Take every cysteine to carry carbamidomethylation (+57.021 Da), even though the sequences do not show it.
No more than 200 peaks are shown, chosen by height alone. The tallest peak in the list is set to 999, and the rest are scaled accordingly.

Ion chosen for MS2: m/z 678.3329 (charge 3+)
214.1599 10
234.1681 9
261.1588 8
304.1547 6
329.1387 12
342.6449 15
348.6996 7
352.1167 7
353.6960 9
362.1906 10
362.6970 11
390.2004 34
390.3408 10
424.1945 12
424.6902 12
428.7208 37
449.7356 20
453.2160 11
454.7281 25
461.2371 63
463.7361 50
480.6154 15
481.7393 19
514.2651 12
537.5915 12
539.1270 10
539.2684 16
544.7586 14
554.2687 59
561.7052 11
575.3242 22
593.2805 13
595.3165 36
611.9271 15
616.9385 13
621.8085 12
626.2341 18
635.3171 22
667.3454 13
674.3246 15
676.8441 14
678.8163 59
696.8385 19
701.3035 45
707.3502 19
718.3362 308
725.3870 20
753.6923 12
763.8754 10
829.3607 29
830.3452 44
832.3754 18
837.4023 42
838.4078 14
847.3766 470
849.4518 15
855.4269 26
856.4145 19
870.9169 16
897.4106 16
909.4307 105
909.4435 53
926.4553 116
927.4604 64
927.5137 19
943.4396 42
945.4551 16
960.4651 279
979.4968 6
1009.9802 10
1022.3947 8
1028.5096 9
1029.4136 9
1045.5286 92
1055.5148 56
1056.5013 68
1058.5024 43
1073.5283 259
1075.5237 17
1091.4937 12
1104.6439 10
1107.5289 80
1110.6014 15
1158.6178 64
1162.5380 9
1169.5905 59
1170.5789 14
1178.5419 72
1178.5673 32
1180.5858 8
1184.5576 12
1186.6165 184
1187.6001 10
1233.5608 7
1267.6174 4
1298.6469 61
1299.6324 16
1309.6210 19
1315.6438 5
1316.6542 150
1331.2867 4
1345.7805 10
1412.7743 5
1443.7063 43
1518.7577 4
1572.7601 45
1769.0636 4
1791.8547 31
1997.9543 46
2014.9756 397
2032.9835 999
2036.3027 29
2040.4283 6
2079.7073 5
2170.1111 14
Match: QIK[hydroxyisobutyryl]HMMAFIEQEANEK
ID confidence: highly likely, 90%
Modified residues: hydroxyisobutyrylation on K3
Theoretical neutral mass: 2031.9758 Da
Precursor error: +0.5 ppm
Share of listed intensity explained: 71%
Backbone bonds with an ion: 10 of 15
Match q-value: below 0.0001
Observed mass: 2031.977 Da
Residues the ladder does not order: Q1-I2, K3-M5, N14-K16
Fragment ions:
mz,ion
390.2004,y3
461.2371,y4
718.3362,y6
847.3766,y7
424.1945,y7++
960.4651,y8
1107.5289,y9
554.2687,y9++
1178.5673,y10
1309.6210,y11
1791.8547,y14
362.6970,b5++
855.4269,b6
926.4553,b7
463.7361,b7++
1073.5283,b8
1186.6165,b9
1315.6438,b10
1443.7063,b11
1572.7601,b12
701.3035,y6-NH3
829.3607,y7-H2O
830.3452,y7-NH3
943.4396,y8-NH3
575.3242,b4-H2O
707.3502,b5-NH3
353.6960,b5-H2O++
837.4023,b6-H2O
909.4307,b7-NH3
454.7281,b7-H2O++
1055.5148,b8-H2O
1056.5013,b8-NH3
1169.5905,b9-NH3
1298.6469,b10-NH3
870.9169,b14-NH3++
214.1599,a2
1045.5286,a8
1158.6178,a9
2032.9835,parent
261.1588,internal FI
838.4078,b6-H2O isotope
927.4604,b7 isotope

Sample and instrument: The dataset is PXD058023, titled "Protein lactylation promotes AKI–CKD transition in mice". Organism: Mus musculus. Experimental condition: material: kidney. Proteolysis was carried out with trypsin. The mass spectrometer used for acquisition was timsTOF Pro. Processing: isotope clusters collapsed and converted to charge 1; other peaks left as measured.